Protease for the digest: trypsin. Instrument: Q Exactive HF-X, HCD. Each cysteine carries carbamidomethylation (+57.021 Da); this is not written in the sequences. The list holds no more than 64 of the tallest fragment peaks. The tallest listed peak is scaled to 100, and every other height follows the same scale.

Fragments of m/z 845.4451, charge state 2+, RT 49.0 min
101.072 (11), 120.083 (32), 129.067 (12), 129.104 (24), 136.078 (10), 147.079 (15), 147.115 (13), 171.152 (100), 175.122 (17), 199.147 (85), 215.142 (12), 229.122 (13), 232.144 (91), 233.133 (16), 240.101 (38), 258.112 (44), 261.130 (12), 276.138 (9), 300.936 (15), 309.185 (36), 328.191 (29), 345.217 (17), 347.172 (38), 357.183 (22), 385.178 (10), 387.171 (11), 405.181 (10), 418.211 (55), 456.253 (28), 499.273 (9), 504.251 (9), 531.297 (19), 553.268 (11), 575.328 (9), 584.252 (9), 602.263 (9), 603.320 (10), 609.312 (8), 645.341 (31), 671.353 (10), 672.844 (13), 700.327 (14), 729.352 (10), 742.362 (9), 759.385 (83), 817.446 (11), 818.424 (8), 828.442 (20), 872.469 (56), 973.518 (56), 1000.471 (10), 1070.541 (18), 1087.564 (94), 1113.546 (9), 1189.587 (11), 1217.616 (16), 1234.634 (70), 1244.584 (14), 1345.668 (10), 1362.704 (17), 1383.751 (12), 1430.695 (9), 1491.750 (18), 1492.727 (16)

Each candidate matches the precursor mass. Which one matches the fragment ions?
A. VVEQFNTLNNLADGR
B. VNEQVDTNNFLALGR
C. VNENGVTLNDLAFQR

VVEQFNTLNNLADGR, candidate A.

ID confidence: 99%
Ion assignments: 175.12 -> y(1) | 232.14 -> y(2) | 347.17 -> y(3) | 418.21 -> y(4) | 531.30 -> y(5) | 645.34 -> y(6) | 759.39 -> y(7) | 872.47 -> y(8) | 973.52 -> y(9) | 1087.56 -> y(10) | 1234.63 -> y(11) | 1362.70 -> y(12) | 1491.75 -> y(13) | 199.15 -> b(2) | 328.19 -> b(3) | 456.25 -> b(4) | 603.32 -> b(5) | 742.36 -> y(7)-NH3 | 1070.54 -> y(10)-NH3 | 1217.62 -> y(11)-NH3 | 609.31 -> y(11)-NH3(2+) | 1345.67 -> y(12)-NH3 | 672.84 -> y(12)-H2O(2+) | 171.15 -> a(2) | 575.33 -> a(5) | 215.14 -> int(TL) | 229.12 -> int(VE) | 240.10 -> int(EQ-H2O) | 258.11 -> int(EQ) | 276.14 -> int(QF) | 357.18 -> int(VEQ) | 387.17 -> int(EQF-H2O) | 405.18 -> int(EQF) | 504.25 -> int(VEQF) | 101.07 -> Imm-Q | 120.08 -> Imm-F